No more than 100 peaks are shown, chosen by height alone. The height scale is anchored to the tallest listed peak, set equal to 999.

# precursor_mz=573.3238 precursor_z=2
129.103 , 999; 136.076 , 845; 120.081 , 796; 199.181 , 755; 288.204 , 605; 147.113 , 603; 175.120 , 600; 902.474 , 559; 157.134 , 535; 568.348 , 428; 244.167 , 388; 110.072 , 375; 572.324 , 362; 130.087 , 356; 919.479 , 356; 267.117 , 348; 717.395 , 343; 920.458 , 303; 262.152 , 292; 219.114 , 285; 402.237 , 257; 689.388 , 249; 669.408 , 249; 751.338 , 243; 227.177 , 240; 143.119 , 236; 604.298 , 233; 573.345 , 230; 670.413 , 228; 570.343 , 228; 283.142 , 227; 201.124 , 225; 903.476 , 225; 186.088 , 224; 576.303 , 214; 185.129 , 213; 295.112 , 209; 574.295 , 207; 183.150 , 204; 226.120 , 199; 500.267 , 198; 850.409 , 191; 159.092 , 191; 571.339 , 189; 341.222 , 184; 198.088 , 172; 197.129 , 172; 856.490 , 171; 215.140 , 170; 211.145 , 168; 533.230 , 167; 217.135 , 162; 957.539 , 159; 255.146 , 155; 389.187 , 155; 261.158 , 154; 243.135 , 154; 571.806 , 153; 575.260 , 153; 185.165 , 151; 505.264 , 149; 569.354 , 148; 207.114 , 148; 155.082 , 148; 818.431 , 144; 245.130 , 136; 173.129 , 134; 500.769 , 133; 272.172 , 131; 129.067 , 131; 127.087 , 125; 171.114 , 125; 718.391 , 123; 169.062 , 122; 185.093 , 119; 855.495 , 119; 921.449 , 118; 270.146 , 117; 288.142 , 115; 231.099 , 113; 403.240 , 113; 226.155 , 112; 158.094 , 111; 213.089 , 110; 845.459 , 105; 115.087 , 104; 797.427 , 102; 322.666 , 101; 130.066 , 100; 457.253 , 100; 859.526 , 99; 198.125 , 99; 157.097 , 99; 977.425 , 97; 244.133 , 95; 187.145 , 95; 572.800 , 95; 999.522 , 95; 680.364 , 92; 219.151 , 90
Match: LLTELAGETAK 0.99
Modified residues: none
Formula: C50H88N12O18
Monoisotopic mass: 1144.6340 Da
Share of listed intensity explained: 19%
Cleavages seen: 6 of 10
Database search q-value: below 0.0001
Fragment ions: y1 = 147.113, y5 = 505.264, y6 = 576.303, y7 = 689.388, y8 = 818.431, y9 = 919.479, b2 = 227.177, y1-18 = 129.103, y1-17 = 130.087, y2-17 = 201.124, y5-18^2 = 244.133, a2 = 199.181

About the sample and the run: The sample was digested using trypsin. Precursors were fragmented using HCD.